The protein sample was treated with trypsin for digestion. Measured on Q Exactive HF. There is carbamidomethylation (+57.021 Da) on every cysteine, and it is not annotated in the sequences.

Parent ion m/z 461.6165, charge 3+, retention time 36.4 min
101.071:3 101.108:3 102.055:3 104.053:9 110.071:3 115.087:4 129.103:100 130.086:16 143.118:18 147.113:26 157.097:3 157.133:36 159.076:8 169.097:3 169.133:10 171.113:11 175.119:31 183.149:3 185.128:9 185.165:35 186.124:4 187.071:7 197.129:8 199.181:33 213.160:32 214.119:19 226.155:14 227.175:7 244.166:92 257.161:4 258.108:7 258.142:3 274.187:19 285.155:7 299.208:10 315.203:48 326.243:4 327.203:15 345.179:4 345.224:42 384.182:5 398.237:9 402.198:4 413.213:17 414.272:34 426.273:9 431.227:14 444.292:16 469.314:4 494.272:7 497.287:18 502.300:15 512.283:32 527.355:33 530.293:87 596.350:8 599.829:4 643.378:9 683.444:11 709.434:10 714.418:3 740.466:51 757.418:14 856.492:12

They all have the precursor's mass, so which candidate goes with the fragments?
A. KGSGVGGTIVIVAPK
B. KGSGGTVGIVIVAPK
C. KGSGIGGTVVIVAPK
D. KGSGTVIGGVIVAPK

D (KGSGTVIGGVIVAPK).

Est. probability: 99%
Identified fragments: 147.113 y1, 244.166 y2, 315.203 y3, 414.272 y4, 527.355 y5, 683.444 y7, 740.466 y8, 186.124 b2, 431.227 b5, 530.293 b6, 643.378 b7, 757.418 b9, 856.492 b10, 129.103 y1-H2O, 130.086 y1-NH3, 226.155 y2-H2O, 169.097 b2-NH3, 413.213 b5-H2O, 512.283 b6-H2O, 101.108 a1, 502.300 a6, 143.118 internal IG-CO, 157.097 internal GV, 159.076 internal GT, 171.113 internal IG, 185.165 internal VI-CO, 213.160 internal VI, 214.119 internal GGV, 327.203 internal VIGG, 345.179 internal SGTV